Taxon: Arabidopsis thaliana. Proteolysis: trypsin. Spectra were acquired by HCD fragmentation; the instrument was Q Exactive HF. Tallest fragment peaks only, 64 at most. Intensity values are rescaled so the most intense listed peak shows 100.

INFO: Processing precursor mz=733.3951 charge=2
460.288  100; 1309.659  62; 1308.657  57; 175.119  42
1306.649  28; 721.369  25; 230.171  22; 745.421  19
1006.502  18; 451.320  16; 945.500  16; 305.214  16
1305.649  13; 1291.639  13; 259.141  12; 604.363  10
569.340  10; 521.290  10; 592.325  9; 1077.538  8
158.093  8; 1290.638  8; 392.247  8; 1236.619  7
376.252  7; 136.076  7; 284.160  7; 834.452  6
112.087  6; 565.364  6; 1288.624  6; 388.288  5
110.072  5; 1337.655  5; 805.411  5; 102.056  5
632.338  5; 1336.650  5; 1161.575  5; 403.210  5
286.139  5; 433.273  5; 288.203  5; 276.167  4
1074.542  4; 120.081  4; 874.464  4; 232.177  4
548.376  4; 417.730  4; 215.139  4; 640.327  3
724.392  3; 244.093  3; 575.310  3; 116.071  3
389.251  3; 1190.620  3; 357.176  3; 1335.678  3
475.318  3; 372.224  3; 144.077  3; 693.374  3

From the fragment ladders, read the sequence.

The precursor ion (m/z 733.3951, charge 2+) has a neutral mass of 1464.776 Da.

Starting from water plus a proton (19.018), the y series reads from the C-terminus:
y1 175.119: +156.101 = R
y2 276.167: +101.048 = T
y3 389.251: +113.084 = L/I
y4 460.288: +71.037 = A
y5 575.310: +115.022 = D
y6 632.338: +57.028 = G
y7 745.421: +113.083 = L/I
y8 874.464: +129.043 = E
y9 945.500: +71.036 = A
y10 1074.542: +129.042 = E
What remains between the final y ion and the whole peptide (MH+)? 391.24 = S with the terminal +304.21

b series, read from the N-terminus, starting from a proton (1.007):
b1 392.247: +391.240 = S with the terminal +304.21
b2 521.290: +129.043 = E
b3 592.325: +71.035 = A
b4 721.369: +129.044 = E
b5 834.452: +113.083 = L/I
b7 1006.502: +172.050 = a gap consistent with D + G
b8 1077.538: +71.036 = A
b9 1190.620: +113.082 = L/I
What is left from the last b ion to MH+ less water: 257.15 = a gap consistent with R + T

The peptide in the match is [TMTpro]-SEAELGDALTR, at 1464.774 Da by calculation. The steps do not tell L from I, so the letters chosen there are not shown by the ladders.

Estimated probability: 99%
Explained peaks:
- 102.056: Imm-E
- 112.087: Imm-R-NH3
- 158.093: y1-NH3
- 175.119: y1
- 215.139: int. LT
- 244.093: int. GDA
- 259.141: y2-NH3
- 276.167: y2
- 286.139: int. LGD
- 305.214: intact tag
- 357.176: int. LGDA
- 372.224: y3-NH3
- 389.251: y3
- 392.247: b1
- 460.288: y4
- 521.290: b2
- 575.310: y5
- 592.325: b3
- 632.338: y6
- 693.374: a4
- 721.369: b4
- 724.392: parent-H2O^2
- 745.421: y7
- 834.452: b5
- 874.464: y8
- 945.500: y9
- 1006.502: b7
- 1074.542: y10
- 1077.538: b8
- 1190.620: b9